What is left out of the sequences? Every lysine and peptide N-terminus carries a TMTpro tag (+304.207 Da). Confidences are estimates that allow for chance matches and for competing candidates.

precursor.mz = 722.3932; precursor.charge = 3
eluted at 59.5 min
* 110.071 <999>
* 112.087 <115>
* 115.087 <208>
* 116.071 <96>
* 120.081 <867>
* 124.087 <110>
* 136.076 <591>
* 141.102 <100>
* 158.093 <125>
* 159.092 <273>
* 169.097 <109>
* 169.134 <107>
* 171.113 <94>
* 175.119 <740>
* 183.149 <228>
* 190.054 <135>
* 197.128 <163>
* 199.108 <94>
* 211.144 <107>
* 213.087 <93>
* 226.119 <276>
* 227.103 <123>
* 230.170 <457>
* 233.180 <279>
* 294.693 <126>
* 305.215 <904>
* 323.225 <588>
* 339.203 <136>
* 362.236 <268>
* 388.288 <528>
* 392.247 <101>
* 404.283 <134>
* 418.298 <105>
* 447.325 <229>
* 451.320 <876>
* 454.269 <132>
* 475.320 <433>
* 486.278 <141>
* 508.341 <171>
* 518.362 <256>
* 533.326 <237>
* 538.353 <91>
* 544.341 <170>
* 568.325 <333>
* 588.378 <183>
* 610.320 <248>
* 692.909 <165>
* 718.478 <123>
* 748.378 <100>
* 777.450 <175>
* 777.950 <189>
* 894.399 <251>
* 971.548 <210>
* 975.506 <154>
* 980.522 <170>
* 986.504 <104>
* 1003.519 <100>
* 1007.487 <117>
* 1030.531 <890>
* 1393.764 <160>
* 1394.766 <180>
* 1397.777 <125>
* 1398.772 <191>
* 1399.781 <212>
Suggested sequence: FARLDIDPETITWQR
Confidence: tentative
Neutral mass: 2164.158 Da
Peak labels: {"305.215": "whole tag", "1030.531": "y8", "120.081": "immonium F", "175.119": "y1", "568.325": "b7(2+)", "159.092": "immonium W", "454.269": "b5(2+)", "158.093": "y1-NH3", "112.087": "immonium R-NH3"}

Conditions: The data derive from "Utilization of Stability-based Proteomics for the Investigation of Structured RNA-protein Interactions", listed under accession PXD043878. organism=Homo sapiens. Sample details: strain: LNCaP; material: nuclear lysate. The digesting enzyme was trypsin. The spectra come from Orbitrap Exploris 480, and fragmentation was by HCD.